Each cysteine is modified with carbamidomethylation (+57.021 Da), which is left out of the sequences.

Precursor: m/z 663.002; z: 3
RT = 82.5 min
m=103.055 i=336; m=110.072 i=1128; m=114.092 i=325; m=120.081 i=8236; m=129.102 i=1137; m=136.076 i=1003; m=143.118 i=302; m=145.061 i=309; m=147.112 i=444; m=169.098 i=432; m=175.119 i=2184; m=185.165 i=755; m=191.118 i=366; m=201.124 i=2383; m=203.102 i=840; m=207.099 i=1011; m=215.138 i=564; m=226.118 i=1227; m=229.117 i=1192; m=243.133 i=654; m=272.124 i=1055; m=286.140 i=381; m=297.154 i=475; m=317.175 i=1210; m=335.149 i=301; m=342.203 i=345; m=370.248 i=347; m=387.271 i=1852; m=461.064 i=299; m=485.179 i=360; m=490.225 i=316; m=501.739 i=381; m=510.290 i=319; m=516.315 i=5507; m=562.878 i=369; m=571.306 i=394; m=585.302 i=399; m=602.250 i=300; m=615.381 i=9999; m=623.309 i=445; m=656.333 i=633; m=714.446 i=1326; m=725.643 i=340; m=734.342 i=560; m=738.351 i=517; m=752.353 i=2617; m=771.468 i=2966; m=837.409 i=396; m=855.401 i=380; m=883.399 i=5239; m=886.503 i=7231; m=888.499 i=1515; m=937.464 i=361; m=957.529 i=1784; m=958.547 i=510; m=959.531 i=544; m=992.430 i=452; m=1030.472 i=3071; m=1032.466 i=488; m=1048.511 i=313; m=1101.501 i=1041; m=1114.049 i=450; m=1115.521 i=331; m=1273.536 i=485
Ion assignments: 175.119 y1 +R, 387.271 y3 +LV, 516.315 y4 +E, 615.381 y5 +V, 714.446 y6 +V, 771.468 y7 +G, 886.503 y8 +N[Deamidated], 957.529 y9 +A, 229.117 b2 +DL, 286.140 b3 +G, 623.309 b6 +IHS, 752.353 b7 +E, 883.399 b8 +M, 1030.472 b9 +F, 1101.501 b10 +A, 1273.536 b12 +N[Deamidated]G, 370.248 y3-NH3, 734.342 b7-H2O, 201.124 a2, 855.401 a8, 215.138 int. EL-CO, 243.133 int. EL, 272.124 int. N[Deamidated]GV, 342.203 int. VEL, 485.179 int. HSEM, 110.072 H immonium, 120.081 F immonium
Assignment: DLGIHSEMFAN[Deamidated]GVVELVR, near certain, 99%
Mods: deamidation on N11
Calculated monoisotopic mass: 1985.9881 Da
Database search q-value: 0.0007
From protein: GM14349p (anon-WO0153538.36, Q9VAC1)
Neutral mass: 1985.984 Da

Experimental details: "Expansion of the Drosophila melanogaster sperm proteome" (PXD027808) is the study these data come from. Biological source: Drosophila melanogaster. Experimental condition: strain: w1118; material: sperm from seminal vesicles; time: 7 days old; medium: cornmeal medium. enzyme=trypsin. The experiment used Q Exactive as its mass spectrometer.